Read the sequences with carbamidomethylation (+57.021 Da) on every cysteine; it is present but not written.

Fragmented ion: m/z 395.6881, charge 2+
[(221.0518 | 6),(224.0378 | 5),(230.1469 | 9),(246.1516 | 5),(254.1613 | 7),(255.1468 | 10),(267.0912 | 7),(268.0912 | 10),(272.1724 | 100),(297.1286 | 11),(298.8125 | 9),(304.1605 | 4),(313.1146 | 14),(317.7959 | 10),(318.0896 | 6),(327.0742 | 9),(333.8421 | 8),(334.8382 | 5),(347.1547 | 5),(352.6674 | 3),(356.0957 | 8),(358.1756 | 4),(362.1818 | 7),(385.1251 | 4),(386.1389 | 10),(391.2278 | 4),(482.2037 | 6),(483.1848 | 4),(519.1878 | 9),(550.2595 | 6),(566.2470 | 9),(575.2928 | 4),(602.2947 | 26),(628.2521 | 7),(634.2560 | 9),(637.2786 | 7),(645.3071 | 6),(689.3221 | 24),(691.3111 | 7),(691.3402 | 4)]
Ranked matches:
1. TSQSDPR, probable, 95%
Modified residues: none; Theoretical neutral mass: 789.3617 Da; Precursor error: -0.1 ppm; Explained intensity: 41%; Bond coverage: 3 of 6; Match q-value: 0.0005; Protein match: Ribosomal RNA small subunit methyltransferase G (rsmG, B8GW32); Location: 197-203; Organism: Caulobacter vibrioides; Observed mass: 789.362 Da
Annotated peaks:
y2	272.1724
y5	602.2947
y6	689.3221
y2-NH3	255.1468
y2-H2O	254.1613

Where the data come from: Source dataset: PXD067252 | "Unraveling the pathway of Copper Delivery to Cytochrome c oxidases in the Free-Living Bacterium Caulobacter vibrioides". The sample is from Caulobacter vibrioides NA1000. The sample: strain: NA1000; material: whole cells. The peptides come from proteins digested with trypsin. Data acquired on timsTOF Pro.